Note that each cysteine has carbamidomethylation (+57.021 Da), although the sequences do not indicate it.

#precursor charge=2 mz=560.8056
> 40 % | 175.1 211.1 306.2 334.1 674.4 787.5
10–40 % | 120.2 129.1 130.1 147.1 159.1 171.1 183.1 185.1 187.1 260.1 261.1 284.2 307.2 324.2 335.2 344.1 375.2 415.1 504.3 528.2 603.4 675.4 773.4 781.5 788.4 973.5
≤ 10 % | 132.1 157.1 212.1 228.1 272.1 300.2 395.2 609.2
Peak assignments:
y1 +K	147.1
y2 +L	260.1
y3 +D	375.2
y4 +E	504.3
y5 +V	603.4
y6 +A	674.4
y7 +L	787.5
y8 +W	973.5
b2 +FW	334.1
y1-H2O	129.1
a2	306.2
W immonium	159.1
y6 13C	675.4
y7 13C	788.4
Sequences that fit: {"FWLAVEDLK": "70%", "FWLAVQ(deam)DLK": "20%"}

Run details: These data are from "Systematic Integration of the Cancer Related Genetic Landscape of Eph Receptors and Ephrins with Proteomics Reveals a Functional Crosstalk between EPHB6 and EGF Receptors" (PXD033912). Species: Homo sapiens. Recorded for this sample: strain: HEK293 Flp-In T-REx; material: cells; extract: streptavidin pulldown (BioID). Measured on Orbitrap Fusion. Fragments were measured at unit resolution, so match them within 0.5 m/z.